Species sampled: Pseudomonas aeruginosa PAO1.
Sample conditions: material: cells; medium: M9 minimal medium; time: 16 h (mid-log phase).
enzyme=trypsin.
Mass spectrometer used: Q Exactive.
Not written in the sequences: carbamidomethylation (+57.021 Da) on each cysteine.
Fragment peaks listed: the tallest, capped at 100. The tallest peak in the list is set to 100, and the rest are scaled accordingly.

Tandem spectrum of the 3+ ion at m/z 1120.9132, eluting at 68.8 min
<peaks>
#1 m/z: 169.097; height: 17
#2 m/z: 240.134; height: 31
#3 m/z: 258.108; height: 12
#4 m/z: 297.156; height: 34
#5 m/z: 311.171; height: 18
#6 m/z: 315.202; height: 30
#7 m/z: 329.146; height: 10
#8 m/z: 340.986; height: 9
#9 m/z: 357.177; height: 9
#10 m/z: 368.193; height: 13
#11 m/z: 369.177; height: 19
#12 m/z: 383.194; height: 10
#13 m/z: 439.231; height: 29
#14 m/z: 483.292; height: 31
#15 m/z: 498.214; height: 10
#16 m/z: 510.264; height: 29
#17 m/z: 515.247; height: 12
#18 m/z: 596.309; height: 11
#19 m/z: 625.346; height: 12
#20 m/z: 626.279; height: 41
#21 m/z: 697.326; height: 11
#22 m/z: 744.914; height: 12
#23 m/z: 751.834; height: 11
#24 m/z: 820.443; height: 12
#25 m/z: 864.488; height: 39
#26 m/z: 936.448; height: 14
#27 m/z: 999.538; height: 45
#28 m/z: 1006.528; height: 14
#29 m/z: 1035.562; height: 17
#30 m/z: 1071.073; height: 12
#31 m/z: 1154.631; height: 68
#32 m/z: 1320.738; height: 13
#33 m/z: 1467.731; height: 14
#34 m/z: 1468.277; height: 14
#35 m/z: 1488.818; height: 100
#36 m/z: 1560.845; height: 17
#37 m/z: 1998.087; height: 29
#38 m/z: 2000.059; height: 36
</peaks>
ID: VEGAAPAAEEQPAAAPAQAAAPAAEQKPAAAAPAPAK
Assignment confidence: 90%
Modified residues: none | Share of listed intensity explained: 75% | Bonds covered: 10 of 36 | Protein match: Dihydrolipoyllysine-residue acetyltransferase component of pyruvate dehydrogenase complex (aceF, Q59638) | Species: Pseudomonas aeruginosa | Measured neutral mass: 3359.718 Da | Order not fixed by the main ion series: V1-A4, A5-A7, A8-Q11, P12-A15, P16-A21, P22-A23, E25-K27, P28-A32, P33-A34, P35-K37
Annotated peaks: 315.202 = y3, 483.292 = y5, 864.488 = y10, 625.346 = y13^2, 1320.738 = y14, 1488.818 = y16, 744.914 = y16^2, 1998.087 = y22, 999.538 = y22^2, 1154.631 = y26^2, 357.177 = b4, 596.309 = b7, 169.097 = int. AP, 240.134 = int. AAP, 258.108 = int. EQ, 297.156 = int. QPA, 311.171 = int. AAPA, 329.146 = int. AEQ, 368.193 = int. QPAA, 369.177 = int. PAAE, 439.231 = int. PAQAA, 510.264 = int. PAQAAA, 626.279 = int. PAAEEQ